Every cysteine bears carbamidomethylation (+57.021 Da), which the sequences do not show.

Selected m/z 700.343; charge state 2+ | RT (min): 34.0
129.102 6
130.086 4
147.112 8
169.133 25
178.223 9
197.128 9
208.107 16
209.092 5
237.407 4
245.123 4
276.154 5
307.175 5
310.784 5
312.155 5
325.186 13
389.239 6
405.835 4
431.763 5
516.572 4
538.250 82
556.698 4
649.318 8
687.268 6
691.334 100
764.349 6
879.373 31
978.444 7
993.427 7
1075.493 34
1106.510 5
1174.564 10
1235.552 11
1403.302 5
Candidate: QPVPVDDEMLEK [99%]
PTMs: none
Molecular formula: C60H98N14O22S
Matched intensity: 89%
Bond coverage: 9 of 11
Observed mass: 1398.671 Da
Matched peaks: 147.112 is y(1), 276.154 is y(2), 389.239 is y(3), 649.318 is y(5), 764.349 is y(6), 879.373 is y(7), 978.444 is y(8), 1075.493 is y(9), 538.250 is y(9)^2, 1174.564 is y(10), 325.186 is b(3), 129.102 is y(1)-18, 130.086 is y(1)-17, 208.107 is b(2)-18, 209.092 is b(2)-17, 307.175 is b(3)-18, 993.427 is b(9)-18, 1106.510 is b(10)-18, 1235.552 is b(11)-18, 691.334 is p-18^2, 169.133 is PV-28 internal, 197.128 is PV internal, 312.155 is PVD internal

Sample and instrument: This one is from Mycolicibacterium smegmatis. Sample details: material: cells; genotype: wild type (untagged); time: stationary phase (24 h); medium: Middlebrook 7H9 with 0.2% glycerol and 0.05% Tween 80; extract: anti-FLAG immunoprecipitation eluate. The protease here was trypsin. Measured on Orbitrap Fusion Lumos (HCD).